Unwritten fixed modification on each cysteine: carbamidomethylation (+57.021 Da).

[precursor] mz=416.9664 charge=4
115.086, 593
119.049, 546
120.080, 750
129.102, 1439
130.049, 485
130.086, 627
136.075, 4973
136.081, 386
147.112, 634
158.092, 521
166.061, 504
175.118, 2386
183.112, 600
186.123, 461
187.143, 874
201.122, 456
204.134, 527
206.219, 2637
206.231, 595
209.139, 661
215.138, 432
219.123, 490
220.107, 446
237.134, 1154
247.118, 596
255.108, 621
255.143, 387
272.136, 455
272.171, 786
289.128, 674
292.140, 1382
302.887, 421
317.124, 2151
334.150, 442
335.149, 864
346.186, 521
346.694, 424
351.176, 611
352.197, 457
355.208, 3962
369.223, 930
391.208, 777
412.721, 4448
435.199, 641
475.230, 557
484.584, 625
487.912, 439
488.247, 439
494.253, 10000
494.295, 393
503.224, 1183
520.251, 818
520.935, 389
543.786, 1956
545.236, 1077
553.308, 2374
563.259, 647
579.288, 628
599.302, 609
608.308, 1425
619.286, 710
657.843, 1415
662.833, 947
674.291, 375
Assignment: NVHVEVYDRPSPPR
Match confidence: 0.99
Chemical formula: C73H113N23O22; Calculated mass: 1663.8431 Da; Intensity explained: 60%; From protein: Titin (Ttn, A2ASS6); Organism: Mus musculus; Neutral mass: 1663.836 Da
Fragment matches: 136.075: immonium Y | 158.092: y1-NH3 | 175.118: y1 | 186.123: a2 | 209.139: int(VH-CO) | 237.134: int(VH) | 255.143: y2-NH3 | 272.136: int(DR) | 272.171: y2 | 334.150: b3-NH3 | 346.694: y6-NH3(2+) | 351.176: b3 | 352.197: y3-NH3 | 355.208: y6(2+) | 369.223: y3 | 412.721: y7(2+) | 435.199: int(YDR) | 484.584: y12(3+) | 494.253: y8(2+) | 543.786: y9(2+) | 553.308: y5 | 579.288: b5 | 599.302: y10-H2O(2+) | 608.308: y10(2+) | 657.843: y11(2+)

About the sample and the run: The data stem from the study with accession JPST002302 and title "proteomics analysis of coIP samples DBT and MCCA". Sample from Mus musculus. Heart lysates in RIPA buffer immunoprecipitated with anti-DBT, anti-MCCA or IgG on protein G beads; tryptic peptides analysed label-free by nanoLC C18 on Q Exactive HF, positive ESI, data-dependent acquisition. Recorded for this sample: genotype: wild type; treatment: anti-MCCA antibody pull-down. The proteins had been digested by trypsin. The fragmentation method was HCD.